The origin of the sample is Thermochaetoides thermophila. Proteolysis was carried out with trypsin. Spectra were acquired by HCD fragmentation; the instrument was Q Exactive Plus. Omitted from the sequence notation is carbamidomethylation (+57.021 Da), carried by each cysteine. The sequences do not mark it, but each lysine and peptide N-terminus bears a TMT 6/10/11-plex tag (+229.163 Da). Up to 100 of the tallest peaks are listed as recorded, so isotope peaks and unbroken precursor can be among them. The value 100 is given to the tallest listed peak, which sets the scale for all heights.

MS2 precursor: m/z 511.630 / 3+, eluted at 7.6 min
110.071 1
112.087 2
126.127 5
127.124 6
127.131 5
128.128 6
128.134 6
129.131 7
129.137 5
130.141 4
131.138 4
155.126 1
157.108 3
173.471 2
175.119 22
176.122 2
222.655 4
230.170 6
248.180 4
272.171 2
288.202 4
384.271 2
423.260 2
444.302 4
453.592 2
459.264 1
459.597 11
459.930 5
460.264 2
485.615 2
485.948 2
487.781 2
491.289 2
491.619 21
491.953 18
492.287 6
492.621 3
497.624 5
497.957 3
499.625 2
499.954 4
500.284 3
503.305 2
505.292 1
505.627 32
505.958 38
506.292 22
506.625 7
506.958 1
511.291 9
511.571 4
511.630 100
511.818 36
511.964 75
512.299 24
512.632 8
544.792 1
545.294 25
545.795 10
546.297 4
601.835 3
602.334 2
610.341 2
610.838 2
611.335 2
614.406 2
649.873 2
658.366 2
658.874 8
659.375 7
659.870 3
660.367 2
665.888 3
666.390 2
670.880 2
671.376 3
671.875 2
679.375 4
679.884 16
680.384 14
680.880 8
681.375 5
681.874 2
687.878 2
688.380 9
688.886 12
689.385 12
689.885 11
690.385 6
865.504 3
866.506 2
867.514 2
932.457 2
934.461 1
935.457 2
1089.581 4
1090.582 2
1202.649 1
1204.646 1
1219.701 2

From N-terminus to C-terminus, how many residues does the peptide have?
Peptide length = 8 residues.

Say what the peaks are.
mz,ion
175.12,y1
444.30,y3
222.66,y3++
423.26,b3++
487.78,b4++
1089.58,b5
545.29,b5++
601.84,b6++
679.88,b7++
157.11,y1-H2O
670.88,b7-H2O++
671.38,b7-NH3++
505.63,precursor-H2O+++
505.96,precursor-NH3+++
511.63,precursor+++
112.09,R-NH3 immonium
230.17,intact tag
126.13,reporter ion
127.12,reporter ion
127.13,reporter ion
128.13,reporter ion
128.13,reporter ion
129.13,reporter ion
129.14,reporter ion
130.14,reporter ion
131.14,reporter ion
176.12,y1 13C
506.29,precursor-NH3+++ 13C
506.63,precursor-NH3+++ 13C2
506.96,precursor-NH3+++ 13C3
511.96,precursor+++ 13C
512.30,precursor+++ 13C2
512.63,precursor+++ 13C3
545.80,b5++ 13C
546.30,b5++ 13C2
602.33,b6++ 13C
671.88,b7-NH3++ 13C
680.38,b7++ 13C
680.88,b7++ 13C2
1090.58,b5 13C

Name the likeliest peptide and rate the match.
EKEEDLRR
Estimated confidence: 99%

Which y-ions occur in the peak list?
y1 and y3.

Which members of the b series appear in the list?
b3, b4, b5, b6 and b7.

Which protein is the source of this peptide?
mRNA-capping enzyme subunit alpha (CTHT_0023020, G0S4P1, Chaetomium thermophilum), residues 578 to 585.